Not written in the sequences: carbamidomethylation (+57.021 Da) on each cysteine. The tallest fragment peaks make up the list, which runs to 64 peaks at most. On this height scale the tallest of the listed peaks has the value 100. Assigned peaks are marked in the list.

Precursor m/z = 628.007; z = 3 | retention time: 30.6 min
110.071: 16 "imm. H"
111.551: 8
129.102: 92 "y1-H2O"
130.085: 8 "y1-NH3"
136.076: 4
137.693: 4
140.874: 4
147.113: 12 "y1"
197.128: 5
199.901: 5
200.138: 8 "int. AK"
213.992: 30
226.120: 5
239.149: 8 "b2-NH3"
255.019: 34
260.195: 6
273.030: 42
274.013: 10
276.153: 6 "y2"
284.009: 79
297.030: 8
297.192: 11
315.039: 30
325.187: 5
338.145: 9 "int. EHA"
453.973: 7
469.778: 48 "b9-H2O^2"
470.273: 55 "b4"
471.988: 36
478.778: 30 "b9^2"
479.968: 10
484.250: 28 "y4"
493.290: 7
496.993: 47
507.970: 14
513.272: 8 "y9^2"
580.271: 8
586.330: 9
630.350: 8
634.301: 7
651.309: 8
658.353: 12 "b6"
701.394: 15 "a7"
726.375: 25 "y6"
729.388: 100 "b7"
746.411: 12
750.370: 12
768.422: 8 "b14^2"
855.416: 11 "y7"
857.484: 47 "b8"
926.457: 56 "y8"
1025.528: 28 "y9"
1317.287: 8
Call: VRVDSTAKVAEIEHAEK
Confidence: confident
Modifications: none
Formula: C80H136N24O28
Calculated monoisotopic mass: 1880.9956 Da
From protein: T-complex protein 1 subunit beta (CCT2, P78371)
Residues: 256-272
Order not shown by the fragments: V1-D4, S5-T6, I12-E13

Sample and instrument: The material is from Homo sapiens. Digestion: trypsin. Fragmentation was done with HCD.